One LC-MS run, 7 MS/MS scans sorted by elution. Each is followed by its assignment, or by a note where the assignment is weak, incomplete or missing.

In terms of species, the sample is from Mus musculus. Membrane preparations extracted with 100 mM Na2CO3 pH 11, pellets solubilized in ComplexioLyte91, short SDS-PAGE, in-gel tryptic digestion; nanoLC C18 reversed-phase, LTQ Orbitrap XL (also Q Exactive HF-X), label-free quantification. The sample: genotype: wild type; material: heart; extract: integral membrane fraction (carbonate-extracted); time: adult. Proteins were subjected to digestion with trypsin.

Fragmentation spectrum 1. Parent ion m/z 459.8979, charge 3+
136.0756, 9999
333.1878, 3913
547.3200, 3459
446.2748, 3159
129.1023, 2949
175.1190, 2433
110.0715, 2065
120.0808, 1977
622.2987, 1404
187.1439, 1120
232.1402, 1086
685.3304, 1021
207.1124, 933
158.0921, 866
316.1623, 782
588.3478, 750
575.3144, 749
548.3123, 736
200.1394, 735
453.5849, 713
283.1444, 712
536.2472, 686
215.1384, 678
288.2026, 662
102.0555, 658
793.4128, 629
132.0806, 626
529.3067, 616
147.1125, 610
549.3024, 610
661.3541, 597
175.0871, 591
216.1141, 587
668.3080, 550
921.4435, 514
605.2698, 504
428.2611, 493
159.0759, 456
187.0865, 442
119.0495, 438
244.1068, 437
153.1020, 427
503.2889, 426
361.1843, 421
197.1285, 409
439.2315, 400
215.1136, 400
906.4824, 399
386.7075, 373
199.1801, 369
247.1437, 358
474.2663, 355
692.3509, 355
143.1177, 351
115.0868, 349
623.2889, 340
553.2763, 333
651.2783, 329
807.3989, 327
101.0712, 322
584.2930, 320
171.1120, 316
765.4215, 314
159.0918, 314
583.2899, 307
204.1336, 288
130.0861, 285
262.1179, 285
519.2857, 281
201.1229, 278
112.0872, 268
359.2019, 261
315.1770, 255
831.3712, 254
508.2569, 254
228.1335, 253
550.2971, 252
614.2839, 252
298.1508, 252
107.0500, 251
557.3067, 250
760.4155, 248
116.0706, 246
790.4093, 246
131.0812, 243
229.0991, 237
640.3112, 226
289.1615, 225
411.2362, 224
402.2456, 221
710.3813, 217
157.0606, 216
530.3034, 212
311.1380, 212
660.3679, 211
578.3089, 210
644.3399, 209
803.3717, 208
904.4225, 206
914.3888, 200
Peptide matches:
#1 KYFNS[Formyl]YTLTGR [moderate, 80%]
#2 KYFNSYT[Formyl]LTGR [very low, 10%]
The doubt is over which residue is modified.
Peak labels for the first candidate: y1 = 175.1190 | y2 = 232.1402 | y3 = 333.1878 | y4 = 446.2748 | y5 = 547.3200 | y6 = 710.3813 | b3 = 439.2315 | b4 = 553.2763 | b5 = 668.3080 | b6 = 831.3712 | y1-NH3 = 158.0921 | y2-NH3 = 215.1136 | y3-H2O = 315.1770 | y3-NH3 = 316.1623 | y4-H2O = 428.2611 | y5-H2O = 529.3067 | y7-H2O = 807.3989 | y8-H2O = 921.4435 | b4-NH3 = 536.2472 | b5-NH3 = 651.2783 | a3 = 411.2362 | a5 = 640.3112 | a6 = 803.3717 | TG-CO internal = 131.0812 | TG internal = 159.0759 | TL-CO internal = 187.1439 | TL-H2O internal = 197.1285 | TL internal = 215.1384 | FN internal = 262.1179 | YF-CO internal = 283.1444 | YF internal = 311.1380 | imm R-NH3 = 112.0872 | imm F = 120.0808 | imm Y = 136.0756

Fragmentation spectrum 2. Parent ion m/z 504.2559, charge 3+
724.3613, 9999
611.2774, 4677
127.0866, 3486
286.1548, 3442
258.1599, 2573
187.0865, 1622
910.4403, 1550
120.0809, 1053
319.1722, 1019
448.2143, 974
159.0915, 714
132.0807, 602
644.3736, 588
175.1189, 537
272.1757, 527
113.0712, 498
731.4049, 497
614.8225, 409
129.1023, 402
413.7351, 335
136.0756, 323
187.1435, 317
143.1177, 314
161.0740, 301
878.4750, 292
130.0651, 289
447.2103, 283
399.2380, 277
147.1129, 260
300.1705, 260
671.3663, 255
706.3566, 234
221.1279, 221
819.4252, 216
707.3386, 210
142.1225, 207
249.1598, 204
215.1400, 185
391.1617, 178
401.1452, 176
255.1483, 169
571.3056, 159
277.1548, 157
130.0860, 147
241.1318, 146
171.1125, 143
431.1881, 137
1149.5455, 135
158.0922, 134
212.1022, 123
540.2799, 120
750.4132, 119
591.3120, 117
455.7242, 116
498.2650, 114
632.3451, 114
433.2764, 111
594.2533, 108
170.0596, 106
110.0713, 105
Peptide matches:
#1 LTFD[Dehydrated]SSFSPNTGKK [very low, 20%]
#2 LTFDS[Dehydrated]SFSPNTGKK [very low, 10%]
#3 LTFDSS[Dehydrated]FSPNTGKK [very low, 10%]
The doubt is over which residue is modified.
Peak labels for the first candidate: y1 = 147.1129 | y4 = 433.2764 | y6 = 644.3736 | y7 = 731.4049 | y8 = 878.4750 | y11 = 1149.5455 | b2 = 215.1400 | y1-H2O = 129.1023 | y1-NH3 = 130.0860 | a2 = 187.1435 | imm F = 120.0809

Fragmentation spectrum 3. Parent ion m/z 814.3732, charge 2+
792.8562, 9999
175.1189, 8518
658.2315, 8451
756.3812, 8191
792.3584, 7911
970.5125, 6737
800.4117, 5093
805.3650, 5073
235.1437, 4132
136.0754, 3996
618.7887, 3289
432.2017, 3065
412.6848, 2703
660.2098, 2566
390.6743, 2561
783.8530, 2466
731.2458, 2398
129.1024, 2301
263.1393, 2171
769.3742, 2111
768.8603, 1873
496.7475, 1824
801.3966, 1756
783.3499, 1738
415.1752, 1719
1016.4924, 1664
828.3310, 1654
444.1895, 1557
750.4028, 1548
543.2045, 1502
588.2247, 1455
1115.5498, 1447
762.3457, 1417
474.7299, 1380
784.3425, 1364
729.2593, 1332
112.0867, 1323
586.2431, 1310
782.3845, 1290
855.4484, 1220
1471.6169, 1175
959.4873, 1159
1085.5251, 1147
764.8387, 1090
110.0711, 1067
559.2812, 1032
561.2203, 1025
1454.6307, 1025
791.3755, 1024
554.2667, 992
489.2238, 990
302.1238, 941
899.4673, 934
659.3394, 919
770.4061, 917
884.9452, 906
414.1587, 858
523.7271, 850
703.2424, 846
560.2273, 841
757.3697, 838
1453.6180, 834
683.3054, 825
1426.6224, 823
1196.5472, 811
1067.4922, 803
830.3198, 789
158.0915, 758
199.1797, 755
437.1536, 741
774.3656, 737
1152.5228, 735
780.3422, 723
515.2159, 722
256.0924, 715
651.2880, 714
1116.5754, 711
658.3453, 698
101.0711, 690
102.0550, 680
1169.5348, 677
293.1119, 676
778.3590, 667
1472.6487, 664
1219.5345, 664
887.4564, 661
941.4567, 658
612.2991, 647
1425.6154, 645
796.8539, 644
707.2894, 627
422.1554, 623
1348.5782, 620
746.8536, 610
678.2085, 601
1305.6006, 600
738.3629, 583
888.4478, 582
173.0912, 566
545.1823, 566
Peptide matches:
#1 VYEEDAVPGLTPC[Carbamidomethyl]R, carrying a sodium ion in place of a proton (+21.982 Da) at an undetermined site [high, 90%]
Peak labels: y1 = 175.1189 | y3 = 432.2017 | y7 = 800.4117 | y8 = 899.4673 | y9 = 970.5125 | y10 = 1085.5251 | y12^2 = 683.3054 | y13^2 = 764.8387 | b2 = 263.1393 | b3 = 414.1587 | b4 = 543.2045 | b5 = 658.2315 | b6 = 729.2593 | b7 = 828.3310 | b11 = 1196.5472 | b13 = 1453.6180 | y1-NH3 = 158.0915 | y3-NH3 = 415.1752 | y7-H2O = 782.3845 | y12-NH3 = 1348.5782 | a2 = 235.1437 | parent-H2O^2 = 805.3650 | imm E = 102.0550 | imm R-NH3 = 112.0867 | imm Y = 136.0754 | b13+i = 1454.6307

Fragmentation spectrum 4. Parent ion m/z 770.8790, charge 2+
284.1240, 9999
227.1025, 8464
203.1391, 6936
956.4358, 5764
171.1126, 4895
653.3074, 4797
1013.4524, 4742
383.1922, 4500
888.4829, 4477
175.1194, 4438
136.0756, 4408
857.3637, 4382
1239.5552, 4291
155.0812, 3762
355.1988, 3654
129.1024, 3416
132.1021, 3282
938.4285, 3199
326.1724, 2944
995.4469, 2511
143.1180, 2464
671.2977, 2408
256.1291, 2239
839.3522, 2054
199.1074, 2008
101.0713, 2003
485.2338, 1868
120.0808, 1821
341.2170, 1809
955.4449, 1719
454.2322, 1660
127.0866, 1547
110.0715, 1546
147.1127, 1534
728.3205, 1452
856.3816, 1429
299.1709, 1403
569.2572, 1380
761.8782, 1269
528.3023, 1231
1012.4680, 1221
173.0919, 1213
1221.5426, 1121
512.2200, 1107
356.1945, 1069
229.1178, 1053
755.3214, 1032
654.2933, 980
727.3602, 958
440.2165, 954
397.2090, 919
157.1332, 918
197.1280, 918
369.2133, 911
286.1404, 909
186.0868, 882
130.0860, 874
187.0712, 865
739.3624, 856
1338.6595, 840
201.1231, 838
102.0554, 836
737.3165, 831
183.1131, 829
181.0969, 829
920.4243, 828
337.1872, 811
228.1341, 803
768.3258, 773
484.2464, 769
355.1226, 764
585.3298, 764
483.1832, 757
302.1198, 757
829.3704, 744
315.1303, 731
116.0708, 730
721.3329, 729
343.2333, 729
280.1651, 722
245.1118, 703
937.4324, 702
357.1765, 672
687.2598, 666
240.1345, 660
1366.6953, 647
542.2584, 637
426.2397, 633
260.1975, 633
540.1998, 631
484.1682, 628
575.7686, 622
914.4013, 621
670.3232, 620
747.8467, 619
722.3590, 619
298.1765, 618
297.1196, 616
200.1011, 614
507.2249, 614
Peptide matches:
#1 VAQGQ[Deamidated]GEGEVGPEVAL [high, 85%]
#2 VAQ[Deamidated]GQGEGEVGPEVAL [very low, 10%]
The doubt is over which residue is modified.
Peak labels for the first candidate: y1 = 132.1021 | y2 = 203.1391 | y5 = 528.3023 | y6 = 585.3298 | b2 = 171.1126 | b3 = 299.1709 | b4 = 356.1945 | b5 = 485.2338 | b6 = 542.2584 | b7 = 671.2977 | b8 = 728.3205 | b9 = 857.3637 | b10 = 956.4358 | b11 = 1013.4524 | b13 = 1239.5552 | b9-H2O = 839.3522 | b10-H2O = 938.4285 | b11-H2O = 995.4469 | b13-H2O = 1221.5426 | a2 = 143.1180 | a9 = 829.3704 | parent-H2O^2 = 761.8782 | GPE internal = 284.1240 | GEV internal = 286.1404 | QGQ[Deamidated] internal = 315.1303 | PEV internal = 326.1724 | EVGP internal = 383.1922 | PEVA internal = 397.2090 | imm Q = 101.0713 | imm E = 102.0554

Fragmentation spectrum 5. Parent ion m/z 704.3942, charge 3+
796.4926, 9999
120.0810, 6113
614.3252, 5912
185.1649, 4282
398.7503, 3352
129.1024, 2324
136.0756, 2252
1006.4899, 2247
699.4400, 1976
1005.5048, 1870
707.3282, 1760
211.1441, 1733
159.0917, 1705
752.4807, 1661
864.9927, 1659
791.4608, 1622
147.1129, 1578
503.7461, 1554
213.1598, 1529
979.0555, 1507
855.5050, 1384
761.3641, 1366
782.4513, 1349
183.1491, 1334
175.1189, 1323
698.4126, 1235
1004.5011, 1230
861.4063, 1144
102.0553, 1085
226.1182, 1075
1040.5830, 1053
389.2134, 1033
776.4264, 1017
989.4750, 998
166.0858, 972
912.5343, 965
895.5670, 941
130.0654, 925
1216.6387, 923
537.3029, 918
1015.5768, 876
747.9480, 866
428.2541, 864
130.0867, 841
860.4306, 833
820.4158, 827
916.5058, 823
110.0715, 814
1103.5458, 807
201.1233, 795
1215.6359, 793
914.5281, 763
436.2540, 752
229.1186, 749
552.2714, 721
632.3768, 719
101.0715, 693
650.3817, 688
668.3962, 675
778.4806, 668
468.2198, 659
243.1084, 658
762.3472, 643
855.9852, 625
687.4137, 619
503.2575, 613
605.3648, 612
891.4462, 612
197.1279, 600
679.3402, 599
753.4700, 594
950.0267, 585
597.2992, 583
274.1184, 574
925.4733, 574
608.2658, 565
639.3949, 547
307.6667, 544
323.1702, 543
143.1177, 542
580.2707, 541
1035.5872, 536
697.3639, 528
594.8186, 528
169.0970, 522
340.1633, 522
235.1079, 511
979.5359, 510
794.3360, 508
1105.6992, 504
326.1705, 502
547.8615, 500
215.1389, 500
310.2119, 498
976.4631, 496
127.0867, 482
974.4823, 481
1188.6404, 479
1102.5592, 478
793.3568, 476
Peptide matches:
#1 LVNQEVLADPLVPPQLTIK with an aluminium ion in place of three protons (+23.958 Da) (unlocalised) [high, 90%]
Peak labels: y1 = 147.1129 | y6 = 699.4400 | y7 = 796.4926 | y7^2 = 398.7503 | y8 = 895.5670 | y10 = 1105.6992 | y17^2 = 950.0267 | b2 = 213.1598 | b5 = 608.2658 | b6 = 707.3282 | b7 = 820.4158 | b8 = 891.4462 | b9 = 1006.4899 | b10 = 1103.5458 | b11 = 1216.6387 | y1-H2O = 129.1024 | y1-NH3 = 130.0867 | y7-H2O = 778.4806 | a2 = 185.1649 | a5 = 580.2707 | a6 = 679.3402 | PLV internal = 310.2119 | PPQ internal = 323.1702 | DPL internal = 326.1705 | PPQL internal = 436.2540 | PPQLT internal = 537.3029 | PLVPPQ internal = 632.3768 | imm Q = 101.0715

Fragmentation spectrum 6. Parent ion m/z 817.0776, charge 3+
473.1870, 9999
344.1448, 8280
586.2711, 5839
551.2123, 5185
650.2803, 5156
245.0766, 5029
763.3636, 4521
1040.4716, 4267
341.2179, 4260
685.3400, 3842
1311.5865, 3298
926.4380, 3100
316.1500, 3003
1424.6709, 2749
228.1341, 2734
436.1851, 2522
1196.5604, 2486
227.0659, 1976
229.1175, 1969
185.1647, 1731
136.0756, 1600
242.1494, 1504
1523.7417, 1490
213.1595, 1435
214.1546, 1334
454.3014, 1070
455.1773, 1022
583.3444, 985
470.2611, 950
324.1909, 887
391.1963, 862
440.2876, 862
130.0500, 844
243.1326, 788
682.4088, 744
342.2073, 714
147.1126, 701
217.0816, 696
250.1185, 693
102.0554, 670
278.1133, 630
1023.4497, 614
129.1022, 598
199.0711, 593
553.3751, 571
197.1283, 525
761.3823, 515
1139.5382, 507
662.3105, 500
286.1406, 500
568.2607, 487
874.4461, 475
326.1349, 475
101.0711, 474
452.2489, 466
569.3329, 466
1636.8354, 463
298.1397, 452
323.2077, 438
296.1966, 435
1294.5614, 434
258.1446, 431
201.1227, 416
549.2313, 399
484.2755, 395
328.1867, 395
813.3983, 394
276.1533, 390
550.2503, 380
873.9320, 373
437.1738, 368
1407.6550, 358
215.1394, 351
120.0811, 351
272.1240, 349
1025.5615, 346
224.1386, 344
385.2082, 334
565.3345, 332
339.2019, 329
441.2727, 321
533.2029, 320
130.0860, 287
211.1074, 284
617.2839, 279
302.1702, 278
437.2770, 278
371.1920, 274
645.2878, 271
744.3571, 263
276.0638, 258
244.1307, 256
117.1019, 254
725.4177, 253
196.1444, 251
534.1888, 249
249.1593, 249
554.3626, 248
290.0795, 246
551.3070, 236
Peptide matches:
#1 [Formyl]-SEVELVQIVIDGVNYLVDC[Carbamidomethyl]EK [high, 85%]
Peak labels: y1 = 147.1126 | y2 = 276.1533 | y3 = 436.1851 | y4 = 551.2123 | y5 = 650.2803 | y6 = 763.3636 | y8 = 1040.4716 | y9 = 1139.5382 | y10 = 1196.5604 | y11 = 1311.5865 | y12 = 1424.6709 | y13 = 1523.7417 | y14 = 1636.8354 | b2 = 245.0766 | b3 = 344.1448 | b4 = 473.1870 | b5 = 586.2711 | b6 = 685.3400 | b7 = 813.3983 | y1-H2O = 129.1022 | y1-NH3 = 130.0860 | y2-H2O = 258.1446 | y4-H2O = 533.2029 | y4-NH3 = 534.1888 | y8-NH3 = 1023.4497 | y11-NH3 = 1294.5614 | y12-NH3 = 1407.6550 | y15-H2O^2 = 873.9320 | b2-H2O = 227.0659 | b3-H2O = 326.1349 | b4-H2O = 455.1773 | b5-H2O = 568.2607 | a2 = 217.0816 | a3 = 316.1500 | LV-CO internal = 185.1647 | EV-CO internal = 201.1227 | EV-H2O internal = 211.1074 | LV internal = 213.1595 | QI-CO internal = 214.1546 | EL-CO internal = 215.1394 | VQ internal = 228.1341 | EV internal = 229.1175 | QI internal = 242.1494 | EL internal = 243.1326 | NY-CO internal = 250.1185 | DGV internal = 272.1240 | DC[Carbamidomethyl] internal = 276.0638 | NY internal = 278.1133 | IDG internal = 286.1406 | C[Carbamidomethyl]E internal = 290.0795 | VID internal = 328.1867 | LVQ internal = 341.2179 | VIDG internal = 385.2082 | NYL internal = 391.1963 | VQIV internal = 440.2876 | VELV internal = 441.2727 | LVQI internal = 454.3014 | ELVQ internal = 470.2611 | imm Q = 101.0711 | imm E = 102.0554 | imm Y = 136.0756

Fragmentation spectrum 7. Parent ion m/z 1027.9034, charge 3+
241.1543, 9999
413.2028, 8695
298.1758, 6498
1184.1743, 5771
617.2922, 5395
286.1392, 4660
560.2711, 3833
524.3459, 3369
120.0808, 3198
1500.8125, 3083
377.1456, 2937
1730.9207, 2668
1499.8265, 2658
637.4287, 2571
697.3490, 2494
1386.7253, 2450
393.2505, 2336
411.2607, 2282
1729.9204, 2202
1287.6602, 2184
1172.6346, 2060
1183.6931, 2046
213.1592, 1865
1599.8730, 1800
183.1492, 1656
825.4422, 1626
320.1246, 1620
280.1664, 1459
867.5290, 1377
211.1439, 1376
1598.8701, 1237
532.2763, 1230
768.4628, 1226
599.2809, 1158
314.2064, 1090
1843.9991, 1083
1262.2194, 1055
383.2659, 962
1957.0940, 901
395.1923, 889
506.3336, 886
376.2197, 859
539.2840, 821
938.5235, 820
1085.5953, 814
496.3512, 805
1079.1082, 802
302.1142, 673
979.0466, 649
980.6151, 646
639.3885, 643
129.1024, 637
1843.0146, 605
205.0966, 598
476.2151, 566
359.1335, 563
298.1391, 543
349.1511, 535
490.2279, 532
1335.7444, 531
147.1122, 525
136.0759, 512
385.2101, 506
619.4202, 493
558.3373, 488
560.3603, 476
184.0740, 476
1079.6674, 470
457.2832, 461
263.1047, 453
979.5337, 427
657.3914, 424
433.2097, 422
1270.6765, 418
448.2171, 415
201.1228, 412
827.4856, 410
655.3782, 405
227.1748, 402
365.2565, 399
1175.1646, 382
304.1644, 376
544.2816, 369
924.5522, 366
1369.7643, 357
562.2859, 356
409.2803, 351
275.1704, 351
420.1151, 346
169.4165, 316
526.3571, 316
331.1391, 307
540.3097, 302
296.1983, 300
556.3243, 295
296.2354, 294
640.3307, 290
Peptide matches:
#1 [Formyl]-VIGDFGVPISILIMVLVDSFIKGTYTQK [high, 90%]
Peak labels: y1 = 147.1122 | y2 = 275.1704 | y3 = 376.2197 | y4 = 539.2840 | y5 = 640.3307 | y6 = 697.3490 | y7 = 825.4422 | y8 = 938.5235 | y9 = 1085.5953 | y10 = 1172.6346 | y11 = 1287.6602 | y12 = 1386.7253 | y13 = 1499.8265 | y14 = 1598.8701 | y15 = 1729.9204 | y16 = 1843.0146 | y21^2 = 1183.6931 | b2 = 241.1543 | b3 = 298.1758 | b4 = 413.2028 | b5 = 560.2711 | b6 = 617.2922 | y1-H2O = 129.1024 | y21-NH3^2 = 1175.1646 | b3-H2O = 280.1664 | b4-H2O = 395.1923 | b6-H2O = 599.2809 | b22-H2O^2 = 1184.1743 | a2 = 213.1592 | a4 = 385.2101 | a5 = 532.2763 | PI-CO internal = 183.1492 | IS internal = 201.1228 | FG internal = 205.0966 | PI internal = 211.1439 | IL internal = 227.1748 | DF internal = 263.1047 | IGD internal = 286.1392 | ISI-H2O internal = 296.1983 | FGV internal = 304.1644 | ISI internal = 314.2064 | GDF internal = 320.1246 | GDFG internal = 377.1456 | PISI internal = 411.2607 | IGDF internal = 433.2097 | LIMV internal = 457.2832 | PISIL internal = 524.3459 | PISILI internal = 637.4287 | imm F = 120.0808 | imm Y = 136.0759 | y14+i = 1599.8730 | y15+i = 1730.9207